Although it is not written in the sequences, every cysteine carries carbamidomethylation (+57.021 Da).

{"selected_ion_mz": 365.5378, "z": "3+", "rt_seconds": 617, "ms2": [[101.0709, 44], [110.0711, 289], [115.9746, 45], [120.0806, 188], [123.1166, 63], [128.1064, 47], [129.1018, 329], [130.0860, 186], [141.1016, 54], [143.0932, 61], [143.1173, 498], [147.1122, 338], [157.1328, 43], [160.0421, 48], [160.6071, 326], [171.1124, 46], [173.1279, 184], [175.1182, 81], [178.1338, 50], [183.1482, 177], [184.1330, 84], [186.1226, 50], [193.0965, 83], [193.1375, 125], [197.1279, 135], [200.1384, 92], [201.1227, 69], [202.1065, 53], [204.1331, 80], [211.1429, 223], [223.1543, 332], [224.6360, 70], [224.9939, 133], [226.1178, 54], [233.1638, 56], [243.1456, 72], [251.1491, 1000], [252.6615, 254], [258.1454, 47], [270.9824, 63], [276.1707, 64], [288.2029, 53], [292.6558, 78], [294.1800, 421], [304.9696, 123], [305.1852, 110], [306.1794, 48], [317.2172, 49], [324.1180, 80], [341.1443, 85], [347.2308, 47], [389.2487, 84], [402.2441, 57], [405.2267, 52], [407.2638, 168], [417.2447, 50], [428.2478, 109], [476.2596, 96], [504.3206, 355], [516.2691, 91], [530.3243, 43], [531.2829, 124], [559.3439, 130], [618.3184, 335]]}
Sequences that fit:
1. HLPQDPLFK, 99%
Formula: C52H79N13O13
Mass error: -0.4 ppm
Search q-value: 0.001
Protein's organism: Dictyostelium discoideum
Neutral mass: 1093.592 Da
Assigned peaks:
mz,ion
101.0709,imm Q
110.0711,imm H
120.0806,imm F
129.1018,y1-18
130.0860,y1-17
147.1122,y1
183.1482,internal LP-28
204.1331,y3^2
211.1429,internal LP
223.1543,a2
226.1178,internal PQ
251.1491,b2
252.6615,y4^2
276.1707,y2-18
294.1800,y2
341.1443,internal PQD
407.2638,y3
476.2596,b4
504.3206,y4

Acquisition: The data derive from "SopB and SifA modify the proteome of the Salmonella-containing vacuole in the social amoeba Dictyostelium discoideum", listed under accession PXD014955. Species in the dataset: Dictyostelium discoideum and Salmonella enterica subsp. enterica serovar Typhimurium str. 14028S. The sample: fraction: gel slice 6. Protein digestion was performed with trypsin. Mass spectrometer Q Exactive, fragmentation HCD.